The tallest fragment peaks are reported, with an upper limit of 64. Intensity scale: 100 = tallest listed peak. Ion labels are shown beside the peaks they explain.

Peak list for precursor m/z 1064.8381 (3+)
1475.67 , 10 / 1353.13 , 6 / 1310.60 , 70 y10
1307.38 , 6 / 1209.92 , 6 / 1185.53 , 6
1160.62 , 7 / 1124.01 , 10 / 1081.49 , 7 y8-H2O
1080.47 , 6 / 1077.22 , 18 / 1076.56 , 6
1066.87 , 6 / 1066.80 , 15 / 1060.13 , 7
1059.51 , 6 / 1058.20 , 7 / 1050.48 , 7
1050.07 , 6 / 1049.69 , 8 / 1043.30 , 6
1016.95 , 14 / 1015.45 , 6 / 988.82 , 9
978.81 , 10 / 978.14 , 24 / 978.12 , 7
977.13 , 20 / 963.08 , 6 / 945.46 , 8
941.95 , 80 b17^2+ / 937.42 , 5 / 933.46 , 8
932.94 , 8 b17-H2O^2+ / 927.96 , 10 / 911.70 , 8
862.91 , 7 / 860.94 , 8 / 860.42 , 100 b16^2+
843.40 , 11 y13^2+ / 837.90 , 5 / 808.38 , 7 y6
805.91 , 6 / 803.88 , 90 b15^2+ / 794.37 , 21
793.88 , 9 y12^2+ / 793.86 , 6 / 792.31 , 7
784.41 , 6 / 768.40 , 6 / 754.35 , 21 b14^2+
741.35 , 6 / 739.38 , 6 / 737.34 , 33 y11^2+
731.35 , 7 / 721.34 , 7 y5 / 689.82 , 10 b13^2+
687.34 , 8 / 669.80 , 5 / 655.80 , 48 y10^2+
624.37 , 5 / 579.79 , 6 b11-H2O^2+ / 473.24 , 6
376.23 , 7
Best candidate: EGPIIIHTDEADSEVLYPNYQSC[Carbamidomethyl]WSLR (90%)
Modifications: carbamidomethylation on C23; Chemical formula: C141H210N36O47S; Calculated mass: 3191.4870 Da; Share of listed intensity explained: 56%; Backbone bonds with an ion: 7 of 26; Precursor neutral mass: 3191.492 Da

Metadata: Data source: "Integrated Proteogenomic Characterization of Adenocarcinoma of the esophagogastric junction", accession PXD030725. The sample under study is from Homo sapiens. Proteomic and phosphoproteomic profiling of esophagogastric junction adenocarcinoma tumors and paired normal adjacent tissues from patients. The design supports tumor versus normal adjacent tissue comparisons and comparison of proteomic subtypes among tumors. Sample details: material: esophagogastric junction tissue. enzyme=trypsin. Acquisition instrument: autoflex.